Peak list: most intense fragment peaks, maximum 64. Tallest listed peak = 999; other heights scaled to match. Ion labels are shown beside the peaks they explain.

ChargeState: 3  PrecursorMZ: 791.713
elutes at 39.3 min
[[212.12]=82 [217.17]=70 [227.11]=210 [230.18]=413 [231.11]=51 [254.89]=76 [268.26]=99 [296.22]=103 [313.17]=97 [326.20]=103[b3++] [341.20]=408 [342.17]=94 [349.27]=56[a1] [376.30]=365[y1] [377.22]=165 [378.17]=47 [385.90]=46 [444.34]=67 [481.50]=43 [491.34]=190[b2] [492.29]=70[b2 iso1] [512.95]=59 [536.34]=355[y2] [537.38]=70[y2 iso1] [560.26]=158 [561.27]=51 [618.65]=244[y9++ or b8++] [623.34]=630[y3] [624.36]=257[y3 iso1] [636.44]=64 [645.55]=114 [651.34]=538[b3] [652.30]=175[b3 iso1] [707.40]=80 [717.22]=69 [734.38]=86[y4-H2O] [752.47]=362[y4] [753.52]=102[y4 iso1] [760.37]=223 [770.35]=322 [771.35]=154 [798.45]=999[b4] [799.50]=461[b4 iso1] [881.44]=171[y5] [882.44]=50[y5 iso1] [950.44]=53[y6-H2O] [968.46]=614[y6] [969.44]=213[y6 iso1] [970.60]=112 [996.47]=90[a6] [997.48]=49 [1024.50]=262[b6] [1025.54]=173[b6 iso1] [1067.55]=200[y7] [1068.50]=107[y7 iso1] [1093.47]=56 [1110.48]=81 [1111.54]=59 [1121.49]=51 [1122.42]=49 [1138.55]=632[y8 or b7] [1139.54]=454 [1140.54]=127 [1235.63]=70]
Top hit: (tmt)-FNC(cam)FPENPAVSEESC(cam)K(tmt) - near certain, 99%
From protein: Sucrase-isomaltase, intestinal (Mgam2-ps, A0A571BDS5); Taxon: Mus musculus; Measured neutral mass: 2372.117 Da; Order taken from the database: F1-N2, P5-E6, N7-A9

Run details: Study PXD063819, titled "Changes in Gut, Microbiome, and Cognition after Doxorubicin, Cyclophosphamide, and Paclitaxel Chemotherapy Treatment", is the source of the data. Species of origin: Mus musculus. The proteins had been digested by trypsin. Measured on Orbitrap Eclipse. Fragments were measured at unit resolution, so match them within 0.5 m/z.